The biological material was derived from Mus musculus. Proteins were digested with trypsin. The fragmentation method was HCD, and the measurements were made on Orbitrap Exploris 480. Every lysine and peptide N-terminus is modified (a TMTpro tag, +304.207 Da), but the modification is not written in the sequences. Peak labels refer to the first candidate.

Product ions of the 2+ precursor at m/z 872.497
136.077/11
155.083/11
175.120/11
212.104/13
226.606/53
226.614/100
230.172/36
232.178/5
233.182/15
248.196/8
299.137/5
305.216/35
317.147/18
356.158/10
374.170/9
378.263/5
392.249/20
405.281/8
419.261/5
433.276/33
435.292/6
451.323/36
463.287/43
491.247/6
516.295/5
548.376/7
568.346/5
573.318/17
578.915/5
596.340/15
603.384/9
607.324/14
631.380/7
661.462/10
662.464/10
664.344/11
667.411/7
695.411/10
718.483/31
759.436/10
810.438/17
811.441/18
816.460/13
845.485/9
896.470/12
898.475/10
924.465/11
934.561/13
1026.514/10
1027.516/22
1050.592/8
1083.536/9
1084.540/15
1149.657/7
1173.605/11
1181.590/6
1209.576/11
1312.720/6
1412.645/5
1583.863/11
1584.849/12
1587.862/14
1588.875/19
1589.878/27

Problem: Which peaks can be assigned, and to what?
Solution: y1 +K (451.323), y3 +PL (661.462), y4 +G (718.483), y6 +SE (934.561), b1 +Q (433.276), b2 +Y (596.340), b3 +V (695.411), b4 +D (810.438), b6 +SE (1026.514), b7 +G (1083.536), y7-H2O++ (516.295), a1 (405.281), a2 (568.346), a3 (667.411), imm Y (136.077), tag ion (305.216), b4 13C (811.441)

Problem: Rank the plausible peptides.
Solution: QYVDSEGPLK (0.99)

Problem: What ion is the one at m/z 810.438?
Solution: The ion b4 gives the peak at m/z 810.438; it corresponds to the first 4 residues (QYVD), charge 1+.

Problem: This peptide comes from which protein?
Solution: TAF5-like RNA polymerase II p300/CBP-associated factor-associated factor 65 kDa subunit 5L (Taf5l, Q91WQ5), residues 21 to 30.

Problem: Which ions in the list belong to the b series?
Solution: b1, b2, b3, b4, b6 and b7.

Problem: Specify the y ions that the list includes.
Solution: y1, y3, y4 and y6.